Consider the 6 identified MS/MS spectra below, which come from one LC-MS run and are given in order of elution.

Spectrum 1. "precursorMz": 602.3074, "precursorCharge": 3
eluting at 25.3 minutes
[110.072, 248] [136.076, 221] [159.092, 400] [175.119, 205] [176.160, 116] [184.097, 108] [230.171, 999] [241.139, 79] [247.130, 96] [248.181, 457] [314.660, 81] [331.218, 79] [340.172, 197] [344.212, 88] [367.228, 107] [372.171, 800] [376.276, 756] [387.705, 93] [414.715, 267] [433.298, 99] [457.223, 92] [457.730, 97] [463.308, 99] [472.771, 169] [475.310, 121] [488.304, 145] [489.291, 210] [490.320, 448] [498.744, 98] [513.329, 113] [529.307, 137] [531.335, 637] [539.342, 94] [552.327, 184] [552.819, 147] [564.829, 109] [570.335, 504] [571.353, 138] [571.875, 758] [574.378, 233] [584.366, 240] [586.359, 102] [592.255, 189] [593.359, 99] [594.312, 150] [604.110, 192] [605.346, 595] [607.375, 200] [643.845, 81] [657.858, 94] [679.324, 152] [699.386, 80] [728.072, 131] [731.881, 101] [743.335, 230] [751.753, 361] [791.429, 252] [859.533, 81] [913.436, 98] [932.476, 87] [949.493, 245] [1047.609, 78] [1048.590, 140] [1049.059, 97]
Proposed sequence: (tmt)-HNM(ox)DIGTWDNK(tmt)
Confidence in the match: 99%
Modified residues: a TMT 6/10/11-plex tag on the N-terminus, oxidation on M3 and a TMT 6/10/11-plex tag on K11; Calculated monoisotopic mass: 1803.8980 Da; Explained intensity: 40%; Bonds covered: 10 of 10
Ion assignments: 230.171 is cleaved tag, 372.171 is b4^2, 376.276 is y1, 605.346 is y3, 490.320 is y2, 159.092 is immonium W, 791.429 is y4, 110.072 is immonium H, 949.493 is y6, 743.335 is b4, 367.228 is b1, 913.436 is b6, 498.744 is b7-H2O^2, 387.705 is y4-NH3^2, 457.223 is b6^2, 932.476 is y6-NH3, 314.660 is b3^2, 241.139 is b2^2

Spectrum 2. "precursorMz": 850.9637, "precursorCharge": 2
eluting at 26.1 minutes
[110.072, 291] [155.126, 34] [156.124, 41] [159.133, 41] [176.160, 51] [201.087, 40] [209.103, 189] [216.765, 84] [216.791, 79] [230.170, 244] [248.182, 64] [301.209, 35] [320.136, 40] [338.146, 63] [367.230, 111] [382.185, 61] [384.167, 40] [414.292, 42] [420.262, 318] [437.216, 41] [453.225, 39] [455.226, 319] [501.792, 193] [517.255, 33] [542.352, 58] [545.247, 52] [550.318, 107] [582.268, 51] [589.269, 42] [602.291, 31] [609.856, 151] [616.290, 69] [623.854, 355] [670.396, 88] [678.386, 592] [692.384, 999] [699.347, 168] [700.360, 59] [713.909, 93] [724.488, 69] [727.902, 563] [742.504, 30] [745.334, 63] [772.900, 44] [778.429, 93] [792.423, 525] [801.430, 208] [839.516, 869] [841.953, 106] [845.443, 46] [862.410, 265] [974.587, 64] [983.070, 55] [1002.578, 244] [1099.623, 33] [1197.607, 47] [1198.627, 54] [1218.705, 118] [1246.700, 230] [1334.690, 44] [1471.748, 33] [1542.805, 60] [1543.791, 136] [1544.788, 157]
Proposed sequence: (tmt)-HK(tmt)DYPFHAEV
Confidence in the match: 99%
Modified residues: a TMT 6/10/11-plex tag on the N-terminus and a TMT 6/10/11-plex tag on K2; Calculated monoisotopic mass: 1699.9088 Da; Explained intensity: 66%; Bonds covered: 9 of 9
Ion assignments: 692.384 is b7^2, 839.516 is b3, 727.902 is b8^2, 792.423 is b9^2, 623.854 is b6^2, 455.226 is y4, 110.072 is immonium H, 862.410 is y7, 1002.578 is b4, 230.170 is cleaved tag, 1246.700 is b6, 209.103 is internal-HA, 699.347 is y6, 1218.705 is a6, 367.230 is b1, 550.318 is b5^2, 841.953 is p-H2O^2, 724.488 is b2, 974.587 is a4, 338.146 is internal-HAE, 382.185 is internal-PFH, 545.247 is internal-YPFH, 582.268 is internal-PFHAE, 1334.690 is y9, 437.216 is y4-H2O, 201.087 is internal-AE, 320.136 is internal-HAE-H2O, 453.225 is internal-PFHA, 1099.623 is b5, 602.291 is y5

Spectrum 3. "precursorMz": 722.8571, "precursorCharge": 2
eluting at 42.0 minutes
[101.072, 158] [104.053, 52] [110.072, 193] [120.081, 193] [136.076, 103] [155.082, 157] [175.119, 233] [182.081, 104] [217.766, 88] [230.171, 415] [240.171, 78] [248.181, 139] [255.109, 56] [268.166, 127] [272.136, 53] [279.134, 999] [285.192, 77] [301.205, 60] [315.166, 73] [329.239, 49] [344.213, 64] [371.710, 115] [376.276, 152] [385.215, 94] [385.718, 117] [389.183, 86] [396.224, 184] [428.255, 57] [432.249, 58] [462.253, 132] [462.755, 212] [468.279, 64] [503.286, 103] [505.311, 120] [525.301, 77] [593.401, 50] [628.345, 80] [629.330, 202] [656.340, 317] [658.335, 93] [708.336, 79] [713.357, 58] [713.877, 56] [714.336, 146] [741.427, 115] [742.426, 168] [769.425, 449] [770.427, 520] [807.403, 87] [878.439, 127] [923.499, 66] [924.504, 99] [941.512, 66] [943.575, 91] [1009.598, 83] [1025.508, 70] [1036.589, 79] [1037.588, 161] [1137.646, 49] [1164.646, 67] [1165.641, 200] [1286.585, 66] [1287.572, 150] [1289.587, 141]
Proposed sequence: (tmt)-NC(cam)GFVAFMNR
Confidence in the match: 90%
Modified residues: a TMT 6/10/11-plex tag on the N-terminus and carbamidomethylation on C2; Calculated monoisotopic mass: 1443.6954 Da; Explained intensity: 17%; Bonds covered: 6 of 9
Ion assignments: 230.171 is cleaved tag, 175.119 is y1, 120.081 is immonium F, 714.336 is p-NH3^2, 878.439 is b6, 807.403 is b5, 708.336 is b4, 1025.508 is b7, 344.213 is b1, 272.136 is y2-NH3, 104.053 is immonium M

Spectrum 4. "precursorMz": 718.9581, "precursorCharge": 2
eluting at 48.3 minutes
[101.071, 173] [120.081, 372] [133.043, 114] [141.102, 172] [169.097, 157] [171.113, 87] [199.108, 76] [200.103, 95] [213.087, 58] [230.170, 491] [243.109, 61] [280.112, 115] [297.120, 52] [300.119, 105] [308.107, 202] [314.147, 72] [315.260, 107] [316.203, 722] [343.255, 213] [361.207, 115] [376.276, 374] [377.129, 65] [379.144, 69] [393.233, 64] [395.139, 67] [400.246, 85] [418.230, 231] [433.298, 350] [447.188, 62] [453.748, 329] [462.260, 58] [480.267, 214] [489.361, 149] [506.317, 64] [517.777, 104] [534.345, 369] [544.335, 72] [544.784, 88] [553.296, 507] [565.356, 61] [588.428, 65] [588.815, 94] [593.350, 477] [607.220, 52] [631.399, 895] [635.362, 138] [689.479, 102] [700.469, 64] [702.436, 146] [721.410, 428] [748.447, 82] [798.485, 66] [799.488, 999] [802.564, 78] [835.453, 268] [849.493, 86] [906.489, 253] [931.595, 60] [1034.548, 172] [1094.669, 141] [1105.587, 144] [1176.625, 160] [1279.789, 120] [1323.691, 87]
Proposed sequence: (tmt)-IYELTVLK(tmt)
Confidence in the match: 90%
Modified residues: a TMT 6/10/11-plex tag on the N-terminus and a TMT 6/10/11-plex tag on K8; Calculated monoisotopic mass: 1435.9056 Da; Explained intensity: 17%; Bonds covered: 7 of 7
Ion assignments: 230.170 is cleaved tag, 376.276 is y1, 343.255 is b1, 489.361 is y2, 1094.669 is y7, 635.362 is b3, 315.260 is a1, 689.479 is y4, 849.493 is b5, 748.447 is b4, 802.564 is y5, 588.428 is y3, 506.317 is b2

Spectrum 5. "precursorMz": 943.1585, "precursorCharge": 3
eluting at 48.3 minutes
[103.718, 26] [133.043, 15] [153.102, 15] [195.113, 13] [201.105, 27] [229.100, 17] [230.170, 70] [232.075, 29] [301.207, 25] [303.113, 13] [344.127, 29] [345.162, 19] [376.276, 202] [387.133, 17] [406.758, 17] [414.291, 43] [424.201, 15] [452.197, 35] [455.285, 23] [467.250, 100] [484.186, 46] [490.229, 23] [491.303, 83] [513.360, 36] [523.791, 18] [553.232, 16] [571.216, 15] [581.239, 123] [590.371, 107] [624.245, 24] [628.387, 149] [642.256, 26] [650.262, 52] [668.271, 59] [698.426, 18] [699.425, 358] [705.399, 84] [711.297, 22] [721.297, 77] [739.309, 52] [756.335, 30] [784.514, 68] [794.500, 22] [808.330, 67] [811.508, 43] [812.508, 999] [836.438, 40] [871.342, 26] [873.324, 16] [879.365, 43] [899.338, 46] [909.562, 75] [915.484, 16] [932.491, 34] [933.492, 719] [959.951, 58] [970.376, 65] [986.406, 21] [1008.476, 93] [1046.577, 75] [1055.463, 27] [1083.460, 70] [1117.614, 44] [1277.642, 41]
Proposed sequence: (tmt)-AIVDALPPPC(cam)ESAC(cam)ALPMDVDK(tmt)
Confidence in the match: 99%
Modified residues: a TMT 6/10/11-plex tag on the N-terminus, carbamidomethylation on C10, carbamidomethylation on C14 and a TMT 6/10/11-plex tag on K22; Calculated monoisotopic mass: 2826.4372 Da; Explained intensity: 82%; Bonds covered: 16 of 21
Ion assignments: 812.508 is b6, 933.492 is y6, 699.425 is b5, 376.276 is y1, 628.387 is b4, 581.239 is internal-PPPC(cam)E, 590.371 is y3, 467.250 is y6^2, 1008.476 is y16^2, 705.399 is y4, 491.303 is y2, 909.562 is b7, 1046.577 is y7, 230.170 is cleaved tag, 784.514 is a6, 668.271 is internal-PPPC(cam)ES, 959.951 is y15^2, 484.186 is internal-PPC(cam)E, 1117.614 is y8, 414.291 is b2, 1277.642 is y9, 836.438 is y5, 513.360 is b3, 452.197 is internal-PPPC(cam), 344.127 is internal-PMD, 232.075 is internal-AC(cam), 201.105 is internal-PM-CO, 642.256 is internal-PPC(cam)ESA, 301.207 is b1, 794.500 is b6-H2O, 345.162 is internal-C(cam)AL, 523.791 is y7^2, 387.133 is internal-PC(cam)E, 229.100 is internal-PM, 915.484 is y6-H2O, 133.043 is immonium C(cam), 571.216 is internal-PPC(cam)ES, 303.113 is internal-AC(cam)A, 195.113 is internal-PP

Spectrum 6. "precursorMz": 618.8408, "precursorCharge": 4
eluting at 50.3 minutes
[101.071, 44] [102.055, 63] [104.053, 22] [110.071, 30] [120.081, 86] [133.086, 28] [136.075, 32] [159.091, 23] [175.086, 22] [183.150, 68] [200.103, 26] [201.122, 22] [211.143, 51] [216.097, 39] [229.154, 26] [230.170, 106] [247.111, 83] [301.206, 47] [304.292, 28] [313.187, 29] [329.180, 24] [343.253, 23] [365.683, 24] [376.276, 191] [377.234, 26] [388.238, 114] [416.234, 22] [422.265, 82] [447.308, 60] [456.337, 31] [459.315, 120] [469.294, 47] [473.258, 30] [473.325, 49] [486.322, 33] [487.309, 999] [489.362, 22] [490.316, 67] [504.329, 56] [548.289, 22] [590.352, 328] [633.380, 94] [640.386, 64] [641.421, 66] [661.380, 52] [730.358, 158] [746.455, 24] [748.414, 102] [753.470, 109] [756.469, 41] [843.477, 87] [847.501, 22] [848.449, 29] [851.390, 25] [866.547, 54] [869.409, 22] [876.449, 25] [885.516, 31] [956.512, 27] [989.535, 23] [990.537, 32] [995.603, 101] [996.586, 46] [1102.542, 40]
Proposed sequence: (tmt)-GEAQDLLSQIAQLQEENK(tmt)
Confidence in the match: 90%
Modified residues: a TMT 6/10/11-plex tag on the N-terminus and a TMT 6/10/11-plex tag on K18; Calculated monoisotopic mass: 2471.3273 Da; Explained intensity: 21%; Bonds covered: 8 of 17
Ion assignments: 376.276 is y1, 730.358 is b5, 388.238 is a2, 230.170 is cleaved tag, 748.414 is y4, 490.316 is y2, 102.055 is immonium E, 101.071 is immonium Q, 956.512 is b7, 876.449 is y5, 989.535 is y6, 416.234 is b2

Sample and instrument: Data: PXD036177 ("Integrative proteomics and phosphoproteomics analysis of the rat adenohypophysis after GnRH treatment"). The sample originates from Rattus norvegicus. Sample details: material: adenohypophysis; multiplexed conditions: negative control and GnRH (gonadorelin) treated. The protease used was trypsin. Mass spectrometer: Q Exactive HF. Fragmentation method: HCD.